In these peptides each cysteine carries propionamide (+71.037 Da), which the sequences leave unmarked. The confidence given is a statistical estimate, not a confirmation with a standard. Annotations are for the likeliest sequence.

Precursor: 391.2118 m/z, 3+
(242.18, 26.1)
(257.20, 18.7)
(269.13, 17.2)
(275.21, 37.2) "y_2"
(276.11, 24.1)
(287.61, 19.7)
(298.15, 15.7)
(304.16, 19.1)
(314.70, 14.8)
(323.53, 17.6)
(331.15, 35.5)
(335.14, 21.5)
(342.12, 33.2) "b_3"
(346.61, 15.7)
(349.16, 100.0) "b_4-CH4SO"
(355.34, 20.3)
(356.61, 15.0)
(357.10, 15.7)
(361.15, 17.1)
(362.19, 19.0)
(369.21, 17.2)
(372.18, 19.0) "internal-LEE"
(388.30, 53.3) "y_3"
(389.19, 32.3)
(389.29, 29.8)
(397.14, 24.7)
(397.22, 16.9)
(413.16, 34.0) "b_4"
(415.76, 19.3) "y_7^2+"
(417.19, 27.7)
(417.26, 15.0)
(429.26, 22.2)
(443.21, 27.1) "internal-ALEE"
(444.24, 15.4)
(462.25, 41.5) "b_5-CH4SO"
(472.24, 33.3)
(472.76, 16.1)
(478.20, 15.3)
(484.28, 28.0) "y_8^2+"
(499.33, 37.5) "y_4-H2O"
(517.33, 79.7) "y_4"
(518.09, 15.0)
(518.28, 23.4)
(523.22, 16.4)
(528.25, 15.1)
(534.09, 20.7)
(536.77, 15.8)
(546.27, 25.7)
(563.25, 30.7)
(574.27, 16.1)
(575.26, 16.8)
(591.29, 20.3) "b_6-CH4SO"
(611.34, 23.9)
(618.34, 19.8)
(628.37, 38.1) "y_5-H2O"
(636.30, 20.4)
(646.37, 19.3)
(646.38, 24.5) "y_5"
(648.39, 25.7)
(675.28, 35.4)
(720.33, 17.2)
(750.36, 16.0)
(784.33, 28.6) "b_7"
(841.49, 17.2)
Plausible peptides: {"M[Oxidation]GHALEEIKK": "99%"}
Modified residues: oxidation on M1; Calculated monoisotopic mass: 1170.6067 Da; Matched intensity: 39%; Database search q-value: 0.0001; Protein match: KH domain-containing, RNA-binding, signal transduction-associated protein 3 (KHDRBS3, O75525); Position in protein: 144-153; Species: Homo sapiens

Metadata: Species of origin: Homo sapiens. Sample conditions: material: cerebral cortex; clinical group: chronic traumatic encephalopathy; extract: sarkosyl-insoluble fraction. Digestion enzyme: trypsin. What were the spectra measured on? timsTOF Pro.